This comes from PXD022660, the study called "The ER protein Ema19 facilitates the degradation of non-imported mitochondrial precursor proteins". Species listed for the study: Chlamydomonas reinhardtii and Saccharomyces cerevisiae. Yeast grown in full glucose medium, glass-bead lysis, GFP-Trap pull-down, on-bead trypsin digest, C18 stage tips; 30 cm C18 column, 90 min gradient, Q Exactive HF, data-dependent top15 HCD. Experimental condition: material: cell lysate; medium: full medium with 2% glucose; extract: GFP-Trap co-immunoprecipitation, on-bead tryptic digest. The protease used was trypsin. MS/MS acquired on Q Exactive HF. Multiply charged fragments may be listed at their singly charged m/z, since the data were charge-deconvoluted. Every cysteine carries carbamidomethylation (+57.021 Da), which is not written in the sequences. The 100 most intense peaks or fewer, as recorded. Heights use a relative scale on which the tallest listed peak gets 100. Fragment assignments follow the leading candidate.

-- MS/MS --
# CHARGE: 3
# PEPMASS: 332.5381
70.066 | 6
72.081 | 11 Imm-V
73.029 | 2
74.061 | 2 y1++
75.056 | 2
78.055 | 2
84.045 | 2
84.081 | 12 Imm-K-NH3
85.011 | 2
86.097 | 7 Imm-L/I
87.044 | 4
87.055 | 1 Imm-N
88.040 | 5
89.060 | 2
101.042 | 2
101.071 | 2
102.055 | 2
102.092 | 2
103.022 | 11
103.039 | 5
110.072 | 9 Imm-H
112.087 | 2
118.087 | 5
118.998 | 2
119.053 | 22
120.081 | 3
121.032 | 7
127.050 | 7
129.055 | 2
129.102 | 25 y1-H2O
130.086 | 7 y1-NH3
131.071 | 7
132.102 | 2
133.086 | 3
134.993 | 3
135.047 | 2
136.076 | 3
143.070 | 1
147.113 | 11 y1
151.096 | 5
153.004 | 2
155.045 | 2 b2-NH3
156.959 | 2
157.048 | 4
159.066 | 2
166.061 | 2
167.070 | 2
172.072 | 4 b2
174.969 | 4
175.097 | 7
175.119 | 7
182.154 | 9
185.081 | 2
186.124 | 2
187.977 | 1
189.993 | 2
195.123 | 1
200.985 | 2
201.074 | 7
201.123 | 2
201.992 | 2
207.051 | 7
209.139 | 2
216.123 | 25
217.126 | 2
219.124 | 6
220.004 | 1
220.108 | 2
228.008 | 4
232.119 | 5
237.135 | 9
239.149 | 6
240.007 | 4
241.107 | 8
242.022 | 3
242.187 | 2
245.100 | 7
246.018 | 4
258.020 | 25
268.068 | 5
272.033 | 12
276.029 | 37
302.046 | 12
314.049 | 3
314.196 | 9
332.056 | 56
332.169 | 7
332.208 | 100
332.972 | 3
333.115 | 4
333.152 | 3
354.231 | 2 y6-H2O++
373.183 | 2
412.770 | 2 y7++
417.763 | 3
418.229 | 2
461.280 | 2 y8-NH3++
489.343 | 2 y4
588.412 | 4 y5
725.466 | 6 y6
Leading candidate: GNVHVTLKK (confidence 90%)
PTMs: none
Theoretical neutral mass: 994.5924 Da
Bond coverage: 5 of 8
From protein: rRNA biogenesis protein RRP5 (RRP5, Q05022)
Order not shown by the fragments: G1-N2, T6-K8